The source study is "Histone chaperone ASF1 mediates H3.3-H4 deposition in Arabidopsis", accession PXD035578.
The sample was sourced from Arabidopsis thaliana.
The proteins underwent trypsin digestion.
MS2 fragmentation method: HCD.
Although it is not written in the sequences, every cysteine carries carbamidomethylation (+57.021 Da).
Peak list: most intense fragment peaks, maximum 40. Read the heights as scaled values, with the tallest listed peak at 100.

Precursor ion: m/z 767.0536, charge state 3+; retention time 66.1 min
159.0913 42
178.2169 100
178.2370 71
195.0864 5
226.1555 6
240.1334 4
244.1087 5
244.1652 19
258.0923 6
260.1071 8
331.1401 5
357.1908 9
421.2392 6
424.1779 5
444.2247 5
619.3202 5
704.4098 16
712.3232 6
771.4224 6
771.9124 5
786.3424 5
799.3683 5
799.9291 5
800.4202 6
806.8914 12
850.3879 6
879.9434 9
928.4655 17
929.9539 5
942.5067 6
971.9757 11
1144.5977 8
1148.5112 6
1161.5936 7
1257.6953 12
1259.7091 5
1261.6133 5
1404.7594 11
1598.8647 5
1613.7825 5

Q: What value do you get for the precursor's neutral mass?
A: 2298.139 Da, obtained as 3 × (m/z − 1.00728).

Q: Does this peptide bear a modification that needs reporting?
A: No, none.

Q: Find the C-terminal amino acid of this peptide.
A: Lysine, written K.

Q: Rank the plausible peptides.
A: LGWSPCGHFLTTTHGFQKPK
Confidence: almost certain, 99%
Close rivals: none in contention

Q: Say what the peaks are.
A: {"y2": 244.1652, "y6": 704.4098, "y7(2+)": 421.2392, "y8": 942.5067, "y10": 1144.5977, "y11": 1257.6953, "y12": 1404.7594, "y13(2+)": 771.4224, "y14": 1598.8647, "y14(2+)": 799.9291, "y15(2+)": 879.9434, "y16(2+)": 928.4655, "y17(2+)": 971.9757, "b3": 357.1908, "b4": 444.2247, "y2-H2O": 226.1555, "int(GWS)": 331.1401, "int(PCGHFL)": 712.3232, "imm(W)": 159.0913}

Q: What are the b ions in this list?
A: b3 and b4.

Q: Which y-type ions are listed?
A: y2, y6, y7, y8, y10, y11, y12, y13, y14, y15, y16 and y17.